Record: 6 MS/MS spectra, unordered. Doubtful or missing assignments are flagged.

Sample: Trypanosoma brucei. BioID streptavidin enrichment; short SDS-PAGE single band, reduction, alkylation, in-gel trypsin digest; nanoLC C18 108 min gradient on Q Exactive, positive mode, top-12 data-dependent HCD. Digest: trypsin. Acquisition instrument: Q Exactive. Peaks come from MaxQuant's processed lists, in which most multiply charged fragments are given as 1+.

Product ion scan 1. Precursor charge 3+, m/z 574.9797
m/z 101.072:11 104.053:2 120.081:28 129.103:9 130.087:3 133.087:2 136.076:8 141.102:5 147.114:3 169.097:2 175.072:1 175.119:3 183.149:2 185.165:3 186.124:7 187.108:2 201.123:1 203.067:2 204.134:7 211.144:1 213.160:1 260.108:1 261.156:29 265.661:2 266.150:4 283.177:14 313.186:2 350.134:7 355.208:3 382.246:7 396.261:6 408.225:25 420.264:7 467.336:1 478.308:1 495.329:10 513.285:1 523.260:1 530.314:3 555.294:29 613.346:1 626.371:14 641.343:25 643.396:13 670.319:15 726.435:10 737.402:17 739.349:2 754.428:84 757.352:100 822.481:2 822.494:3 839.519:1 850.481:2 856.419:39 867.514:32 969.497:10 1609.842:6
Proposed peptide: IPK(cam)VMQLVSDFFGGK
Reliability: very likely, 90%
Lower-ranked matches: none
Elemental formula: C80H127N19O21S; Mass error: -0.1 ppm; Bonds covered: 14 of 14
Peak annotations: {"101.072": "Q immonium", "104.053": "M immonium", "120.081": "F immonium", "129.103": "y1-18", "130.087": "y1-17", "147.114": "y1", "175.072": "internal SD-28", "183.149": "a2", "185.165": "internal LV-28", "186.124": "y2-18", "187.108": "y2-17", "203.067": "internal SD", "204.134": "y2", "211.144": "b2", "213.160": "internal LV", "260.108": "internal MQ", "261.156": "y3", "283.177": "internal PK(cam)", "350.134": "internal SDF", "382.246": "internal PK(cam)V", "396.261": "b3", "408.225": "y4", "467.336": "a4", "478.308": "b4-17", "495.329": "b4", "513.285": "internal PK(cam)VM", "555.294": "y5", "626.371": "b5", "641.343": "internal PK(cam)VMQ", "670.319": "y6", "726.435": "a6", "737.402": "b6-17", "754.428": "b6", "757.352": "y7", "839.519": "a7", "850.481": "b7-17", "856.419": "y8", "867.514": "b7", "969.497": "y9", "1609.842": "y14"}

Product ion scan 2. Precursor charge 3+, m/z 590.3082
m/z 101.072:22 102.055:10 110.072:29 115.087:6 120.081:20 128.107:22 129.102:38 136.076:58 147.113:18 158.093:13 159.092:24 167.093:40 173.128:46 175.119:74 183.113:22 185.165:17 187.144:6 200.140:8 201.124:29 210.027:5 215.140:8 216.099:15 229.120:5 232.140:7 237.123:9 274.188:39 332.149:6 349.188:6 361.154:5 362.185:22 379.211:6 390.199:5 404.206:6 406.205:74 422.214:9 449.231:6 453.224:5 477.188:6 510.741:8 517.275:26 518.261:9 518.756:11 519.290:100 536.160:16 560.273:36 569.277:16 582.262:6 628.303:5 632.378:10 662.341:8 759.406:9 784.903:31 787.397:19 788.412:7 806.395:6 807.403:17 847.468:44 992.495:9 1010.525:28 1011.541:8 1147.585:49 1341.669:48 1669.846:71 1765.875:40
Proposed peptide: VTNIH(cam)HYGGTILGSSR
Reliability: likely, 65%
Lower-ranked matches: VTNIHH(cam)YGGTILGSSR (long shot, 5%)
Peak annotations (first sequence): {"110.072": "H immonium", "136.076": "Y immonium", "158.093": "y1-17", "173.128": "a2", "175.119": "y1", "183.113": "b2-18", "187.144": "internal TI-28", "201.124": "b2", "215.140": "internal TI", "216.099": "internal TN", "332.149": "internal H(cam)H", "349.188": "y3", "406.205": "y4", "422.214": "internal NIH(cam)", "518.756": "b9^2", "519.290": "y5", "560.273": "b10-18^2", "569.277": "b10^2", "632.378": "y6", "784.903": "y14^2", "847.468": "y9", "1010.525": "y10", "1147.585": "y11", "1341.669": "y12", "1669.846": "y15"}

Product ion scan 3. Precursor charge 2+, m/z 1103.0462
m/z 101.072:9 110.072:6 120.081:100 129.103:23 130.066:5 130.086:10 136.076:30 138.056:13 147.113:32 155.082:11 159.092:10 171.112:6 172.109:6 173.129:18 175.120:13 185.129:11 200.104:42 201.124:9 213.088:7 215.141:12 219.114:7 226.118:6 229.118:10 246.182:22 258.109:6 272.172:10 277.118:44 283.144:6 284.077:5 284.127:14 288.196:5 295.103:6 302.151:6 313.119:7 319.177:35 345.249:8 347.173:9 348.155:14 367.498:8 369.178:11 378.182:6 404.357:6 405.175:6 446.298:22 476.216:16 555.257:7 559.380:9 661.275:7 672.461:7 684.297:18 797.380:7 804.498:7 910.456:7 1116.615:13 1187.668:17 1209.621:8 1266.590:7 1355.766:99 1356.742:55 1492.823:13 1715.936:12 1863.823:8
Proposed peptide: AGAFESNGDPAAEWELLTVVK as its M+1 isotope
Reliability: very likely, 95%
Lower-ranked matches: AGAFESN(deam)GDPAAEWELLTVVK (long shot, 5%)
Elemental formula: C99H150N24O33; Bonds covered: 12 of 20
Peak annotations (first sequence): {"101.072": "a2", "120.081": "F immonium", "129.103": "y1-18", "130.086": "y1-17", "147.113": "y1", "159.092": "W immonium", "172.109": "a3", "173.129": "internal TV-28", "200.104": "b3", "201.124": "internal TV", "213.088": "internal DP", "215.141": "internal LT", "219.114": "internal AF", "246.182": "y2", "277.118": "internal FE", "284.127": "internal DPA", "319.177": "a4", "345.249": "y3", "347.173": "b4", "348.155": "internal AFE", "369.178": "internal PAAE", "405.175": "internal GAFE", "446.298": "y4", "476.216": "b5", "555.257": "internal PAAEW", "559.380": "y5", "672.461": "y6", "684.297": "internal PAAEWE", "1116.615": "y9", "1187.668": "y10", "1355.766": "y12"}

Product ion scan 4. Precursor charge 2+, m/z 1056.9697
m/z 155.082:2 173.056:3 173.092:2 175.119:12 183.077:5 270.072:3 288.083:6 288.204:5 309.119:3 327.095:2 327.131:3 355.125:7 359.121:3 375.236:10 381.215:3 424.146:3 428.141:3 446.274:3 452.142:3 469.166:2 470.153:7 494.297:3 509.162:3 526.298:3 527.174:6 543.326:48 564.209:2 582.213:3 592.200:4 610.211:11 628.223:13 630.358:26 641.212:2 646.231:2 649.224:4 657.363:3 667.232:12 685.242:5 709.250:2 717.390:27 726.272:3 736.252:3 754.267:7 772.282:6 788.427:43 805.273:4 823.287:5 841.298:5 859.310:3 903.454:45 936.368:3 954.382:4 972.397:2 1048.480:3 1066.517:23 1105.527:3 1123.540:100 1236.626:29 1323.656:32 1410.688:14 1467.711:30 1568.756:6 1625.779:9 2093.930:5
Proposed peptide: Q(deam)AGDDGTGSSLGYDASSPASLR
Reliability: near certain, 99%
Lower-ranked matches: none
Elemental formula: C85H133N25O38; Mass error: +0.2 ppm; Bonds covered: 17 of 21
Peak annotations: {"173.056": "internal GD", "173.092": "a2", "175.119": "y1", "183.077": "b2-18", "288.083": "internal GDD", "288.204": "y2", "355.125": "b4-18", "359.121": "internal AGDD", "375.236": "y3", "446.274": "y4", "470.153": "b5-18", "526.298": "y5-17", "527.174": "b6-18", "543.326": "y5", "628.223": "b7-18", "630.358": "y6", "646.231": "b7", "685.242": "b8-18", "717.390": "y7", "772.282": "b9-18", "788.427": "y8", "859.310": "b10-18", "903.454": "y9", "972.397": "b11-18", "1066.517": "y10", "1105.527": "y11-18", "1123.540": "y11", "1236.626": "y12", "1323.656": "y13", "1410.688": "y14", "1467.711": "y15", "1568.756": "y16", "1625.779": "y17"}

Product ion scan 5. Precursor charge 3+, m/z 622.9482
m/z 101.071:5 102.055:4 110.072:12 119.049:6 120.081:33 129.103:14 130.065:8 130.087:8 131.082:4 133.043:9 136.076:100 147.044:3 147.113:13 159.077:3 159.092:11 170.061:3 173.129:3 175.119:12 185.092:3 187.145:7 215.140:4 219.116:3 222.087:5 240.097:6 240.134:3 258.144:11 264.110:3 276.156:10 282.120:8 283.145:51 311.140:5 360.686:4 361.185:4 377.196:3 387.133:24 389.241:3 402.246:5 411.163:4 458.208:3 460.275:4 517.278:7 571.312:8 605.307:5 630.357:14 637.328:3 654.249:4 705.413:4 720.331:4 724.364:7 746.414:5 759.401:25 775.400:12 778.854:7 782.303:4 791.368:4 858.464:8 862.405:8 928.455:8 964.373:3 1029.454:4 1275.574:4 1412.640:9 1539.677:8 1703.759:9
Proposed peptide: YFSGHENEQWT(fo)AIEK
Reliability: very likely, 90%
Lower-ranked matches: none
Elemental formula: C84H115N21O28; Mass error: +0.4 ppm; Bonds covered: 10 of 14
Peak annotations: {"101.071": "Q immonium", "102.055": "E immonium", "110.072": "H immonium", "120.081": "F immonium", "129.103": "y1-18", "130.087": "y1-17", "136.076": "Y immonium", "147.113": "y1", "159.092": "W immonium", "258.144": "y2-18", "264.110": "internal SGH-18", "276.156": "y2", "282.120": "internal SGH", "283.145": "a2", "311.140": "b2", "389.241": "y3", "411.163": "internal SGHE", "460.275": "y4", "571.312": "y5-18", "775.400": "y6", "778.854": "y13^2", "964.373": "b8", "1275.574": "y10", "1412.640": "y11", "1539.677": "y13-17", "1703.759": "y14"}

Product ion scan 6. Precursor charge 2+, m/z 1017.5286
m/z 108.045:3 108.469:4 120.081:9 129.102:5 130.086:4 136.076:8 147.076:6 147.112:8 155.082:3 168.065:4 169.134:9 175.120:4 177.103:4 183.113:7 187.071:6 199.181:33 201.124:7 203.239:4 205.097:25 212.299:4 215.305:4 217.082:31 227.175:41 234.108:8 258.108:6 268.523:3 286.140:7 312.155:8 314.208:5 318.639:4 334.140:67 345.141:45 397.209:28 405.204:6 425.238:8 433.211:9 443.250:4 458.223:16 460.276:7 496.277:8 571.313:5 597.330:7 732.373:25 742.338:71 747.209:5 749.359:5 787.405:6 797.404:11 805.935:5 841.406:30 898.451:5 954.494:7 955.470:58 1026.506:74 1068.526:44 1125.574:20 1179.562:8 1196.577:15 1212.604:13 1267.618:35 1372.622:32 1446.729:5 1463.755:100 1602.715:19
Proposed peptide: LISEQPVAQNLVGDN(-nh3)QPTK
Reliability: toss-up, 55%
Lower-ranked matches: LISEQPVAQNLVGDNQ(-nh3)PTK (long shot, 15%)
Peak annotations (first sequence): {"129.102": "y1-18", "130.086": "y1-17", "147.112": "y1", "183.113": "internal IS-18", "199.181": "a2", "201.124": "internal IS", "217.082": "internal SE", "227.175": "b2", "258.108": "internal EQ", "314.208": "b3", "345.141": "internal SEQ", "425.238": "b4-18", "443.250": "b4", "458.223": "internal ISEQ", "571.313": "b5", "732.373": "y14^2", "742.338": "y7", "787.405": "y15-18^2", "841.406": "y8", "954.494": "y9", "1068.526": "y10", "1179.562": "y11-17", "1196.577": "y11", "1267.618": "y12", "1446.729": "y14-17", "1463.755": "y14"}